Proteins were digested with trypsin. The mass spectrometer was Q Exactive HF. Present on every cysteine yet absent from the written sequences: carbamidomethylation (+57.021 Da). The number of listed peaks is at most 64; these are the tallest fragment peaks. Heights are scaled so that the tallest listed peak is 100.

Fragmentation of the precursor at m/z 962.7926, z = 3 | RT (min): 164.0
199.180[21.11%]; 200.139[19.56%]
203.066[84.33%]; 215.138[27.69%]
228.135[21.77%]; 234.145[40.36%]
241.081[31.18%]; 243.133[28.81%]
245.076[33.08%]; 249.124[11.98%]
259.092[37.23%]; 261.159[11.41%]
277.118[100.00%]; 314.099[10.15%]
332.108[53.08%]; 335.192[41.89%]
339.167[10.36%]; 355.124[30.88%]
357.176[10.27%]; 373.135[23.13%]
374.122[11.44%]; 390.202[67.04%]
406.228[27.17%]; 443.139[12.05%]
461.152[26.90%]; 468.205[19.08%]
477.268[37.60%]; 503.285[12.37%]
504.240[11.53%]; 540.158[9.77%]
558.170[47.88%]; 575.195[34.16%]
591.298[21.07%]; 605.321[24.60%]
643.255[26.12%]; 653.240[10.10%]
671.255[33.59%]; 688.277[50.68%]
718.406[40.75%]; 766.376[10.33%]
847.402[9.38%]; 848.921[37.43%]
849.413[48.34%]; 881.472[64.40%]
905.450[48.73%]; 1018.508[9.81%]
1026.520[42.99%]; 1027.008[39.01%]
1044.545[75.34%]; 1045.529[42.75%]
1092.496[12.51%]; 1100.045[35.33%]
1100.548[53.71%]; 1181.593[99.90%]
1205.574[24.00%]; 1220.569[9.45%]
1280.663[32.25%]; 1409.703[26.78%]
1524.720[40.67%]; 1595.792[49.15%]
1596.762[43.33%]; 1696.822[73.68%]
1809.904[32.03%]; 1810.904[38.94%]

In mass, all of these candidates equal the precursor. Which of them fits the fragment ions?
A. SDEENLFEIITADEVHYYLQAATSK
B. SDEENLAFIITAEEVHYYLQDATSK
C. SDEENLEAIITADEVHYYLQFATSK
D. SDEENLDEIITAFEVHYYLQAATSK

A
Match counts for b and y ions: 26 for A, 9 for B, 9 for C and 19 for D.

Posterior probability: 99%
Fragment matches: int. NL-28 200.139, b2 203.066, int. IT 215.138, int. NL 228.135, y2 234.145, int. EE-18 241.081, int. EI 243.133, int. DE 245.076, int. FE-28 249.124, int. EE 259.092, int. LF 261.159, int. FE 277.118, b3-18 314.099, b3 332.108, y3 335.192, int. ENL-18 339.167, int. EEN-18 355.124, int. ENL 357.176, int. EEN 373.135, int. DEE 374.122, int. LFE 390.202, y4 406.228, b4-18 443.139, b4 461.152, y5 477.268, int. LFEI 503.285, int. ENLF 504.240, b5-17 558.170, b5 575.195, y10^2 591.298, y6 605.321, b6-17 671.255, b6 688.277, y7 718.406, y15^2 848.921, y8 881.472, y16^2 905.450, y18^2 1026.520, y9 1044.545, y19^2 1100.045, y19^2+i 1100.548, y10 1181.593, b20^2 1205.574, y11 1280.663, y12 1409.703, y13 1524.720, y14 1595.792, y15 1696.822, y16 1809.904, y16+i 1810.904